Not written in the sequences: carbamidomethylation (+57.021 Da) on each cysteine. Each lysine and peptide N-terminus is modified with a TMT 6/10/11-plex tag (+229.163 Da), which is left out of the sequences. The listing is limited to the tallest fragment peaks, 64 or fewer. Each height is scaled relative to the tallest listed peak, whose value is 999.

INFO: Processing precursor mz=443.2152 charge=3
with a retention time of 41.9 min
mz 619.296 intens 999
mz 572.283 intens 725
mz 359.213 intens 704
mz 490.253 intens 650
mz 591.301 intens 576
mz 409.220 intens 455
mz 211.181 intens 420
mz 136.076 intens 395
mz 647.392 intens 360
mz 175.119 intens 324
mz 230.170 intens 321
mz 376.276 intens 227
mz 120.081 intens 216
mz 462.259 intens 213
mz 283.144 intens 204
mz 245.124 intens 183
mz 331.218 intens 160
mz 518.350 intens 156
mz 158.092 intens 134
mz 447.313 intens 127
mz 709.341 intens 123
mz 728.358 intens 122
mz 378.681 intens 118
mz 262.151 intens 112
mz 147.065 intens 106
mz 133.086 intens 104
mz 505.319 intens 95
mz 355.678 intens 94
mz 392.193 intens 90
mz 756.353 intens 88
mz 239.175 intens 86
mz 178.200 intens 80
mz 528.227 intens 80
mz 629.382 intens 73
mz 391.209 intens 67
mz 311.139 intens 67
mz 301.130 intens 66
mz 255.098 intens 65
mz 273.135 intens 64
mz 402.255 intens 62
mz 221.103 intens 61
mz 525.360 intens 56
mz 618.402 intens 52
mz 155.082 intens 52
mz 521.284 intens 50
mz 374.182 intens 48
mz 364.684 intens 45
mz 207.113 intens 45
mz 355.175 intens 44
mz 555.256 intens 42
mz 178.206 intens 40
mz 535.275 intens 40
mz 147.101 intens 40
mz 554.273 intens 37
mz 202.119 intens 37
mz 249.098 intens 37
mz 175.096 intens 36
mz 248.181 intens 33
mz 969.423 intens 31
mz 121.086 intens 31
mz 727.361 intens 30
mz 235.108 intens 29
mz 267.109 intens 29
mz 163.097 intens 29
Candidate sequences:
* EMEHYFSR: 0.99
Modified residues: only the fixed ones
Mass error: +0.6 ppm
Intensity explained: 73%
Bonds covered: 7 of 7
Species: Mus musculus
Fragment matches:
* 175.119 = y(1) +R
* 262.151 = y(2) +S
* 409.220 = y(3) +F
* 572.283 = y(4) +Y
* 709.341 = y(5) +H
* 355.175 = y(5)^2
* 969.423 = y(7) +ME
* 359.213 = b(1) +E
* 490.253 = b(2) +M
* 619.296 = b(3) +E
* 756.353 = b(4) +H
* 378.681 = b(4)^2
* 158.092 = y(1)-NH3
* 245.124 = y(2)-NH3
* 391.209 = y(3)-H2O
* 392.193 = y(3)-NH3
* 554.273 = y(4)-H2O
* 555.256 = y(4)-NH3
* 331.218 = a(1)
* 462.259 = a(2)
* 591.301 = a(3)
* 728.358 = a(4)
* 207.113 = int. FS-CO
* 235.108 = int. FS
* 249.098 = int. EH-H2O
* 267.109 = int. EH
* 273.135 = int. HY-CO
* 283.144 = int. YF-CO
* 301.130 = int. HY
* 311.139 = int. YF
* 120.081 = imm(F)
* 136.076 = imm(Y)
* 230.170 = tag ion
* 121.086 = imm(F) iso1

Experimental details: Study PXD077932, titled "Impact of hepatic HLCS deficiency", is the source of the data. The sample was taken from Mus musculus. Experimental condition: run type: fraction series; material: liver; genotype: Hlcs floxed; time: 24 h fasted; tmt mix: eGFP-injected control and iCre-injected Hlcs liver knockout; fraction: 16. The protease used was trypsin. Which instrument and fragmentation? Orbitrap Fusion Lumos and HCD.